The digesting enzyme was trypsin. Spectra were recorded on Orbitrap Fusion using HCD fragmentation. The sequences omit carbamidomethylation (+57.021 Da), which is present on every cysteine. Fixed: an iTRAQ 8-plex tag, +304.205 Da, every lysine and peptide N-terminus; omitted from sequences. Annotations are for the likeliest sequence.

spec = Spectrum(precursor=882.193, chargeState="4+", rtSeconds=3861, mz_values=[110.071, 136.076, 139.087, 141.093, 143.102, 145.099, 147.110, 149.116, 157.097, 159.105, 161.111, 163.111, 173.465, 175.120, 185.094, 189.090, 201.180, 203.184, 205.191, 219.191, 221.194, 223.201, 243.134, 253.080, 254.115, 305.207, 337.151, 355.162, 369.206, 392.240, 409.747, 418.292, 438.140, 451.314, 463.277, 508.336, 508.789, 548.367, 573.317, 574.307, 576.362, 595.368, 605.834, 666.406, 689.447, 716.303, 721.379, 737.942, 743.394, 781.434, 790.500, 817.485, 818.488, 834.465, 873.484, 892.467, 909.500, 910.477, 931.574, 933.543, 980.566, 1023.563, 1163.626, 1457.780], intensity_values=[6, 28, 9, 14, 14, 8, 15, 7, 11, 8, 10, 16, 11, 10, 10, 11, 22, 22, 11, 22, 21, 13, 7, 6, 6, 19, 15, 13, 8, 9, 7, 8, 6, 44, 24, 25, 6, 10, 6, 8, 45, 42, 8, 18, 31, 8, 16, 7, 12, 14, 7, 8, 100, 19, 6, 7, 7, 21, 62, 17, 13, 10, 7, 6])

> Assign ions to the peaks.
- 451.314: y1 +K
- 508.336: y2 +G
- 595.368: y3 +S
- 666.406: y4 +A
- 781.434: y5 +N[+0.9840]
- 910.477: y6 +E
- 1023.563: y7 +I
- 392.240: b1 +S
- 463.277: b2 +A
- 576.362: b3 +I
- 689.447: b4 +L
- 818.488: b5 +E
- 931.574: b6 +I
- 892.467: y6-H2O
- 548.367: a3
- 243.134: internal LE
- 438.140: internal YNC
- 136.076: Imm-Y

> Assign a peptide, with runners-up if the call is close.
- SAILEIPSSTVEDAGQYNCYIEN[+0.9840]ASGK - 99%